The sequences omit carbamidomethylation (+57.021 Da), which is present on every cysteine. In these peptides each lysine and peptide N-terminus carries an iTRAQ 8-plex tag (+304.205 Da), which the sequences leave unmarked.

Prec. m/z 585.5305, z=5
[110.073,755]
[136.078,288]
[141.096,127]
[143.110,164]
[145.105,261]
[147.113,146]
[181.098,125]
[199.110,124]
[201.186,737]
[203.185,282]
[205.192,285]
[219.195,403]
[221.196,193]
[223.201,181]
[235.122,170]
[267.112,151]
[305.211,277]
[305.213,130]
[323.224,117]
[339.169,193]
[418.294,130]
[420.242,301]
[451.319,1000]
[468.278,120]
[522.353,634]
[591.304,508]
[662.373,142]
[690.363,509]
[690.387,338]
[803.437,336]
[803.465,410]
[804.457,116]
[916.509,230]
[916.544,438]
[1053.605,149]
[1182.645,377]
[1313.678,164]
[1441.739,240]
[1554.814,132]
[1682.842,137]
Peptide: DGNVLLHEMQIQHPTASLIAK (99%)
Mods: only the fixed ones; Elemental formula: C115[13C]14H215N35[15N]2O37S; Monoisotopic mass: 2922.6211 Da; Intensity explained: 53%; Bonds covered: 12 of 20; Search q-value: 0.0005; Measured neutral mass: 2922.616 Da; Order not fixed by the main ion series: G2-N3, Q12-I19
Marked peaks: {"Imm-H": 110.073, "PT-H2O internal": 181.098, "PT internal": 199.110, "cleaved tag": 305.213, "b1": 420.242, "y1": 451.319, "y2": 522.353, "b3": 591.304, "a4": 662.373, "b4": 690.363, "b5": 803.465, "b6": 916.544, "b7": 1053.605, "b8": 1182.645, "b9": 1313.678, "b10": 1441.739, "b11": 1554.814}

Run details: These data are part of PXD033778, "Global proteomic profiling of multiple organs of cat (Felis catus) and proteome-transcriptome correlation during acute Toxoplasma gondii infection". Sample organism: Felis catus. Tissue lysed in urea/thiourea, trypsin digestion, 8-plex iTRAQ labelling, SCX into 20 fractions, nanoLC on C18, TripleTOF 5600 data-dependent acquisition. The sample: time: 7 days post-infection. Digestion enzyme: trypsin. Instrument: TripleTOF 5600.